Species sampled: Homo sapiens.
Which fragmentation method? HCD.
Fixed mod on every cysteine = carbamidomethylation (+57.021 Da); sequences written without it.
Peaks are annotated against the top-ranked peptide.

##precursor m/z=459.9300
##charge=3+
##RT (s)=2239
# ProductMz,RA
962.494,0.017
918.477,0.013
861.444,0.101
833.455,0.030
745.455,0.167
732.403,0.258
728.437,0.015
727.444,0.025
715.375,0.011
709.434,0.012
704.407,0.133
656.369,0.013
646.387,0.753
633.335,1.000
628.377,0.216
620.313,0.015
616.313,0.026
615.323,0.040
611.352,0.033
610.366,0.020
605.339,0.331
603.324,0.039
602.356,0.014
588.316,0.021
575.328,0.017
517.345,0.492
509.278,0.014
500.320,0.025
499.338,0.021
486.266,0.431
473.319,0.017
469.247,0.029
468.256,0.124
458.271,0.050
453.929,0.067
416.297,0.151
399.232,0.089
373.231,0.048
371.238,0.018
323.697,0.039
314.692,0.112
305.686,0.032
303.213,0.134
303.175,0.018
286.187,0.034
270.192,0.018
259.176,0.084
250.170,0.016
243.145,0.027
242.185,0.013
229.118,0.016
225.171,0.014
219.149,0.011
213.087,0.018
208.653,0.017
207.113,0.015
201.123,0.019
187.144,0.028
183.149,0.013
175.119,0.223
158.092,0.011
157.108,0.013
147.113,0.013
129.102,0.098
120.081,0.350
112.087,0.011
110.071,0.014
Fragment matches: 112.087 immonium R-17, 120.081 immonium F, 157.108 y1-18, 158.092 y1-17, 175.119 y1, 201.123 VE-28 internal, 208.653 y3^2, 229.118 VE internal, 242.185 LK internal, 250.170 y4-18^2, 259.176 y4^2, 270.192 b2, 286.187 y2-17, 303.213 y2, 314.692 y5-18^2, 323.697 y5^2, 371.238 a3, 373.231 y6^2, 399.232 b3, 416.297 y3, 453.929 prec-18^3, 458.271 a4, 468.256 b4-18, 486.266 b4, 499.338 y4-18, 500.320 y4-17, 517.345 y4, 605.339 a5, 615.323 b5-18, 616.313 b5-17, 628.377 y5-18, 633.335 b5, 646.387 y5, 704.407 a6, 715.375 b6-17, 727.444 y6-18, 732.403 b6, 745.455 y6, 833.455 a7, 861.444 b7, 962.494 b8
Peptide: RIESFVETLKR
Match probability: 90%
PTMs: none
Elemental formula: C61H104N18O18
Precursor mass error: -6.8 ppm
Backbone bonds with an ion: 9 of 10
From protein: Translation initiation factor eIF2B subunit beta (EIF2B2, P49770)
Location: 14-24
Organism: Homo sapiens
Order not fixed by the main ion series: R1-I2